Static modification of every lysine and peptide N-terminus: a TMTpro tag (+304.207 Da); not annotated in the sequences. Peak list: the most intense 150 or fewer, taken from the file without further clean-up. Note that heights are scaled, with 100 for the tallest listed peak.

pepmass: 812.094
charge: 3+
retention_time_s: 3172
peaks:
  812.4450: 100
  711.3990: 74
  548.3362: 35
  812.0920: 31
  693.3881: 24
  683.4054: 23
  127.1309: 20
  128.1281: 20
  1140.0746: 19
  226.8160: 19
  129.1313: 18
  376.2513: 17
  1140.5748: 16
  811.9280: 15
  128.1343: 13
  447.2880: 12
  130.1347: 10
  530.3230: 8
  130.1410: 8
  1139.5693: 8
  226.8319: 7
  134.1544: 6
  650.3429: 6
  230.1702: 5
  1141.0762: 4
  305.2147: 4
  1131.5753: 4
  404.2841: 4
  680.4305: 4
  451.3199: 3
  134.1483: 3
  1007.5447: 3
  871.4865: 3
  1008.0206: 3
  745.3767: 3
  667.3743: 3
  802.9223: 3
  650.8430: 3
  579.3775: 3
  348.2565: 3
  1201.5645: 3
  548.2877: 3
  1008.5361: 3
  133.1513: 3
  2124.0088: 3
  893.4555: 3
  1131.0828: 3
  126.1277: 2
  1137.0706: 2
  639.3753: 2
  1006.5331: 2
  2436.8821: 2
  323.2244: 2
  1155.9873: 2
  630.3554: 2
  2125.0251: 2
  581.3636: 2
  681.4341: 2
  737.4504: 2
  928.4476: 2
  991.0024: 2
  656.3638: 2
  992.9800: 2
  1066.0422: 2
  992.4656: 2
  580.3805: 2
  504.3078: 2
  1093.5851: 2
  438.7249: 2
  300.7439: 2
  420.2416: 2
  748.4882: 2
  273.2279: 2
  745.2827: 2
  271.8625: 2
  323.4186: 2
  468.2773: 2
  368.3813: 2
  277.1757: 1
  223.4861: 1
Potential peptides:
#1 DVFRPGHADYTYEQK 0.90
Chemical formula: C98[13C]14H166N24[15N]4O32
Calculated mass: 2433.2574 Da
Cleavages seen: 5 of 14
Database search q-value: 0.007
Assignments: y1 451.3199; y2 579.3775; y4 871.4865; y14(2+) 1008.0206; b1 420.2416; b9(2+) 650.3429; b13(2+) 928.4476; prec(3+) 812.0920; whole tag 305.2147; reporter ion 126.1277; reporter ion 127.1309; reporter ion 128.1281; reporter ion 128.1343; reporter ion 129.1313; reporter ion 130.1347; reporter ion 130.1410; reporter ion 133.1513; reporter ion 134.1483; reporter ion 134.1544; y2 M+1 580.3805; b9(2+) M+1 650.8430

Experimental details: Protein cleavage by trypsin. Measured on Orbitrap Fusion Lumos.